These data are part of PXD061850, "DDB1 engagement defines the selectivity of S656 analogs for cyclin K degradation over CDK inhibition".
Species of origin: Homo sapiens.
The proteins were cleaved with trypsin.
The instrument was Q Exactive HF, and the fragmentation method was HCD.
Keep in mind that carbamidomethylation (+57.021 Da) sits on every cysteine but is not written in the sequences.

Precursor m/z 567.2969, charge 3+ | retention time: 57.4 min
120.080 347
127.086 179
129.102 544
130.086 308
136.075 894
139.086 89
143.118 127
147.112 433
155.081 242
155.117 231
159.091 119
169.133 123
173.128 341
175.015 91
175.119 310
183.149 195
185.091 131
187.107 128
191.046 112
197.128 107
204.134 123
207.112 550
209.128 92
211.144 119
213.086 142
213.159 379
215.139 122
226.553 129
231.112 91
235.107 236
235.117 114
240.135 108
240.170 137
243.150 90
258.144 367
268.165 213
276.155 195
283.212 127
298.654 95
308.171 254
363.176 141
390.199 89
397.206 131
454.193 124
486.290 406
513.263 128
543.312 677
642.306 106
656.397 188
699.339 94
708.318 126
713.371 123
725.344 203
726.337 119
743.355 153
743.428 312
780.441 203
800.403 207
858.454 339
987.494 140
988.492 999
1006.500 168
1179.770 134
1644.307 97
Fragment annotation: 147.11 (y1), 276.16 (y2), 486.29 (y4), 543.31 (y5), 656.40 (y6), 743.43 (y7), 858.45 (y8), 155.12 (b1), 283.21 (b2), 513.26 (b4), 642.31 (b5), 743.36 (b6), 129.10 (y1-18), 130.09 (y1-17), 258.14 (y2-18), 725.34 (b6-18), 363.18 (b6-18^2+), 268.17 (int(LGP)), 397.21 (int(GPLE))
Ranking: {"[Delta:H(2)C(2)]-KKDDETVDSLGPLEK": 0.85, "none of these": 0.15}
Mods: an acetaldehyde adduct on the N-terminus; Calculated monoisotopic mass: 1698.8676 Da; Error: +0.7 ppm; Bond coverage: 12 of 14; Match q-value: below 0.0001; Taxon: Homo sapiens; Neutral mass: 1698.869 Da; Order taken from the database: P12-L13